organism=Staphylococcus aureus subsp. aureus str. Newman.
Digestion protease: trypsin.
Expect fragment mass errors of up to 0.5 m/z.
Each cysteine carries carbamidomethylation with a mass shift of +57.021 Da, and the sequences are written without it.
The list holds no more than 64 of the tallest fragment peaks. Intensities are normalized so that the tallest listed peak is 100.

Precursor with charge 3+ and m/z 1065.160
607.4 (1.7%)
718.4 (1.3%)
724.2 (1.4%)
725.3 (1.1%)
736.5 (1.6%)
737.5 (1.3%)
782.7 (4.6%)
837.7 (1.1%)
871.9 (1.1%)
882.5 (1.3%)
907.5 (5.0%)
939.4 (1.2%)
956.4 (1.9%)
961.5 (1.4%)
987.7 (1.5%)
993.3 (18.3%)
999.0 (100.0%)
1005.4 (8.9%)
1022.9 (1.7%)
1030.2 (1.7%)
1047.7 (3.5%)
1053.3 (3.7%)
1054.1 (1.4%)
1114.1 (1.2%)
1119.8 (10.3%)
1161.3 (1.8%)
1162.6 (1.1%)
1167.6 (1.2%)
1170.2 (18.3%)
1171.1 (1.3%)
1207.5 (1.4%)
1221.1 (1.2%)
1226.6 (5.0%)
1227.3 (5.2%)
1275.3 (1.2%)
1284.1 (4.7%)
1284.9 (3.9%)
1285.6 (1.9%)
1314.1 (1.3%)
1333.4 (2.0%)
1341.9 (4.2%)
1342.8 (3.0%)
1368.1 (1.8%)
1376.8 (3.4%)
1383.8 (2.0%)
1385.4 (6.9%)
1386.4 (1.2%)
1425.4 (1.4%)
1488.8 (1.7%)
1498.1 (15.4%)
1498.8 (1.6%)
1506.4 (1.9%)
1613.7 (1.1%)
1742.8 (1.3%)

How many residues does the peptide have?
The peptide has 28 residues.

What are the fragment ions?
- y13++, 782.7
- y17++, 1005.4
- y19++ +ND, 1119.8
- y20++ +T, 1170.2
- y21++ +L, 1226.6
- y22++ +D, 1284.1
- y23++ +D, 1341.9
- y24++ +S, 1385.4
- y26++ +PQ, 1498.1
- y26+++, 999.0
- y9-NH3, 1047.7

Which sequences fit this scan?
QAPQSDDLTNDSNEDEIEQSLKEPVTYK (99%)